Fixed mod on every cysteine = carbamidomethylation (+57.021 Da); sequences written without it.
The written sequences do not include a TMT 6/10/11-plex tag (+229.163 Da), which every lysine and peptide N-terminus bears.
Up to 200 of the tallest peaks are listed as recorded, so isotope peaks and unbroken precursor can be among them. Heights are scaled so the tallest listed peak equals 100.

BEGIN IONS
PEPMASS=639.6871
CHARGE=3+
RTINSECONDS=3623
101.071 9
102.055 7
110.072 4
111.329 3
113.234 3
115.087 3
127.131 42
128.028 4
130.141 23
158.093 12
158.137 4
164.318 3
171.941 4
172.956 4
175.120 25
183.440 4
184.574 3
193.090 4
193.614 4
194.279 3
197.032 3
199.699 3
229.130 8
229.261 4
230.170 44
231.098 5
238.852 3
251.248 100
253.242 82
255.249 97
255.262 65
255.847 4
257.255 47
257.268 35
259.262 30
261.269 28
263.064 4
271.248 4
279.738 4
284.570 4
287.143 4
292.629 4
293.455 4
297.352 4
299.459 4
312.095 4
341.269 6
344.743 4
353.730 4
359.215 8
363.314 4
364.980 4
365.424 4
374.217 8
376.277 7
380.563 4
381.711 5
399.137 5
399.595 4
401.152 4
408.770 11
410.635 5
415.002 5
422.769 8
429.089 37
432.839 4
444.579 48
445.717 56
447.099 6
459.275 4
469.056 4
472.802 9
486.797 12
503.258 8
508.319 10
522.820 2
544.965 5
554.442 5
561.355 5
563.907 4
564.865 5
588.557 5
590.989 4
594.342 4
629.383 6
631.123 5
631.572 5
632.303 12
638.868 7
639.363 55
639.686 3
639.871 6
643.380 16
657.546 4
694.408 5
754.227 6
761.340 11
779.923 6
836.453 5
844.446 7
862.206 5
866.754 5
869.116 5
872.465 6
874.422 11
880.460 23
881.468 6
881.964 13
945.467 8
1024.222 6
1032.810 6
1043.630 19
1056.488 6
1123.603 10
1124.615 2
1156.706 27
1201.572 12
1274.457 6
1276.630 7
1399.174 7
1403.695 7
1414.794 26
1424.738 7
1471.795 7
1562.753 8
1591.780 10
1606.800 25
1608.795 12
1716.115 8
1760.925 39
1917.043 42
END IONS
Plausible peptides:
#1 EKQQALEEEQAR | 99%
Molecular formula: C75[13C]8H139N21[15N]2O28
Calculated monoisotopic mass: 1916.0369 Da
Share of listed intensity explained: 25%
Bonds covered: 11 of 11
Protein match: Si:ch211-200p22.4 (A0A3Q2CSR4)
Peak annotations: immonium Q at 101.071, immonium E at 102.055, tag reporter at 127.131, tag reporter at 130.141, y1-NH3 at 158.093, y1 at 175.120, y2-NH3 at 229.130, cleaved tag at 230.170, b1 at 359.215, y3 at 374.217, b3 2+ at 422.769, b4 2+ at 486.797, y4 at 503.258, y5 at 632.303, precursor 3+ at 639.686, b7 2+ at 643.380, y6 at 761.340, y11 2+ at 779.923, b10 2+ at 836.453, y7 at 874.422, y8 at 945.467, b5 at 1043.630, y9-NH3 at 1056.488, b6 at 1156.706, y10 at 1201.572, b8 at 1414.794, precursor at 1917.043

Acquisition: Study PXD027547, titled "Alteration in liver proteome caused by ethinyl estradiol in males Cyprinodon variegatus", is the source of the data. Material from Cyprinodon variegatus was analysed. The digesting enzyme was trypsin. The data come from LTQ Orbitrap Elite.